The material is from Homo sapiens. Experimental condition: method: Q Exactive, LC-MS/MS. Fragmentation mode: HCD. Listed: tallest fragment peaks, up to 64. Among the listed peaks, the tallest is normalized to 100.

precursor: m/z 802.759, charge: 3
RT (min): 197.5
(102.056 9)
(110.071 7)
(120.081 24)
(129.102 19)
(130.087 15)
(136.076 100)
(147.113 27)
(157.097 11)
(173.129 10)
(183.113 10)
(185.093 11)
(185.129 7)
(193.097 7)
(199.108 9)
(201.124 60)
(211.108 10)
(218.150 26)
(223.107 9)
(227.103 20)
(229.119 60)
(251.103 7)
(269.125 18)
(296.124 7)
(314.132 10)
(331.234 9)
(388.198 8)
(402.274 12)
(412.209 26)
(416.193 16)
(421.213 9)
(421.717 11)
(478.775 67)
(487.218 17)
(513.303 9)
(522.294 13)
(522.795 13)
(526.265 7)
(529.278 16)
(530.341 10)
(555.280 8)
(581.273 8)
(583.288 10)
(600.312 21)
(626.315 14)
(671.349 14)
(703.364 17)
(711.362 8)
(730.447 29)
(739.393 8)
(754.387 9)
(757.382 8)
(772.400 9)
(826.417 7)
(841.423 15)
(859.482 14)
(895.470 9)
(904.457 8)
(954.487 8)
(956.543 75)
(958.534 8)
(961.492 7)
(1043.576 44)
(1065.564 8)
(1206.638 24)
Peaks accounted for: {"136.08": "Imm-Y", "956.54": "y9", "478.78": "y9^2", "229.12": "b2", "201.12": "a2", "1043.58": "y10", "730.45": "y7", "147.11": "y1", "218.15": "y2", "120.08": "Imm-F", "1206.64": "y11", "600.31": "int. PGNFIA", "227.10": "int. EP", "129.10": "y1-H2O", "269.13": "int. PGN", "529.28": "int. PGNFI", "416.19": "int. PGNF", "130.09": "y1-NH3", "859.48": "y8", "626.32": "int. PESIQA", "522.80": "y10^2 iso1", "522.29": "y10^2", "402.27": "y4", "185.09": "int. SP", "157.10": "int. SP-CO", "211.11": "b2-H2O", "199.11": "int. EP-CO", "102.06": "Imm-E", "331.23": "y3", "513.30": "y5-NH3", "223.11": "int. YS-CO", "555.28": "int. PESIQ", "757.38": "b7", "251.10": "int. YS", "185.13": "int. IA"}
Likeliest peptide: VEPGNFIAATSLYSPESIQAIAK (0.99)
Modifications: none; Matched intensity: 74%; Bond coverage: 11 of 22; Protein: D-beta-hydroxybutyrate dehydrogenase, mitochondrial (BDH1, Q02338); Protein positions: 236-258; Taxon: Homo sapiens; Observed mass: 2405.255 Da